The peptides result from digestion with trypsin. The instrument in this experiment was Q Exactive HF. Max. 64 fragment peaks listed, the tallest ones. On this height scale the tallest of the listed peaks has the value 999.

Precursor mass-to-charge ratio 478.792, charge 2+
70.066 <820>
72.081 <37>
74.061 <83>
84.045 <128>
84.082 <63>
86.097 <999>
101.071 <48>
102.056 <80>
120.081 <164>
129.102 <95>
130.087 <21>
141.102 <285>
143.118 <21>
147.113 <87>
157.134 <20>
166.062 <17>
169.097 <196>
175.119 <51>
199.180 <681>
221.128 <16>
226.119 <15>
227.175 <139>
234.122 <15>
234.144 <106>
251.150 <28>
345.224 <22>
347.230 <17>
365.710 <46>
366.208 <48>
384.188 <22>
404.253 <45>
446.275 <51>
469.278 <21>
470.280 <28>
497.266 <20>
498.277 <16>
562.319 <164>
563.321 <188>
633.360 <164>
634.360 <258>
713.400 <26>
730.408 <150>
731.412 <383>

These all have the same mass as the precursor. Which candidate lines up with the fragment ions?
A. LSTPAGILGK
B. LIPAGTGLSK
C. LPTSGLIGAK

LIPAGTGLSK, labeled B. Matched b and y ions per candidate: 1 for A, 9 for B and 1 for C.

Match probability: 0.99
What each peak is: 147.113 is y1 | 234.144 is y2 | 347.230 is y3 | 404.253 is y4 | 562.319 is y6 | 633.360 is y7 | 730.408 is y8 | 365.710 is y8²⁺ | 227.175 is b2 | 129.102 is y1-H2O | 130.087 is y1-NH3 | 199.180 is a2 | 470.280 is prec-NH3²⁺ | 141.102 is internal-PA-CO | 169.097 is internal-PA | 226.119 is internal-PAG | 384.188 is internal-PAGTG | 70.066 is imm P | 74.061 is imm T | 84.082 is imm K-NH3 | 86.097 is imm L/I